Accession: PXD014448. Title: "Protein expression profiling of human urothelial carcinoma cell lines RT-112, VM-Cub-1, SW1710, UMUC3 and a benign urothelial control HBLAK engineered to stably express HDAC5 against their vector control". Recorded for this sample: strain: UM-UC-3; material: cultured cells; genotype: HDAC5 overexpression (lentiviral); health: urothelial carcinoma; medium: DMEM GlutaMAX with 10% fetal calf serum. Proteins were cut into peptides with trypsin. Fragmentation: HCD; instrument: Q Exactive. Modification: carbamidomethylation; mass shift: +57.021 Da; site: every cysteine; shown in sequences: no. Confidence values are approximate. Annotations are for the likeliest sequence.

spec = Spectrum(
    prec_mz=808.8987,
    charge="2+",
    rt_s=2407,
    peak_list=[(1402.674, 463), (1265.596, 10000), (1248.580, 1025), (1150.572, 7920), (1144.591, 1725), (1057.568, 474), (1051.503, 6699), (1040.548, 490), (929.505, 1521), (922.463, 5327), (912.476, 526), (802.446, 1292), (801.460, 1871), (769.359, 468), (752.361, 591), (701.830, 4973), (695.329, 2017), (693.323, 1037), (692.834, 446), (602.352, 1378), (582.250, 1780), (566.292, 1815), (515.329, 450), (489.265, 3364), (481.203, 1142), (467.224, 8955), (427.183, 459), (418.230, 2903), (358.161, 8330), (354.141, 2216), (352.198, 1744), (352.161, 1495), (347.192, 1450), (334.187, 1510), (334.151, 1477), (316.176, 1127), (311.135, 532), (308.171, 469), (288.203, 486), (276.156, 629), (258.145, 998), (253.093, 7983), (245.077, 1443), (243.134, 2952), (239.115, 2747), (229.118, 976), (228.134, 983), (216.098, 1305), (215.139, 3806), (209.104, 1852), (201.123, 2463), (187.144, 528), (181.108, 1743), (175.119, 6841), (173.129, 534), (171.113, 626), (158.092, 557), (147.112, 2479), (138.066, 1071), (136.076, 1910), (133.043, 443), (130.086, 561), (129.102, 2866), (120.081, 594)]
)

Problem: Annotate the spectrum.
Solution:
| m/z | ion |
|---|---|
| 175.12 | y1 |
| 582.25 | y4 |
| 1051.50 | y8 |
| 1265.60 | y10 |
| 701.83 | y11^2 |
| 752.36 | y12^2 |
| 215.14 | b2 |
| 352.20 | b3 |
| 467.22 | b4 |
| 566.29 | b5 |
| 695.33 | b6 |
| 922.46 | b8 |
| 1150.57 | b10 |
| 158.09 | y1-NH3 |
| 1248.58 | y10-NH3 |
| 692.83 | y11-H2O^2 |
| 693.32 | y11-NH3^2 |
| 334.19 | b3-H2O |
| 187.14 | a2 |
| 201.12 | VE-CO internal |
| 228.13 | LN internal |
| 229.12 | VE internal |
| 239.12 | TH internal |
| 243.13 | EL internal |
| 253.09 | HD internal |
| 352.16 | HDV internal |
| 354.14 | THD internal |
| 481.20 | HDVE internal |
| 136.08 | imm(Y) |

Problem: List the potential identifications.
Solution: LTHDVELNLDYER
Reliability: 99%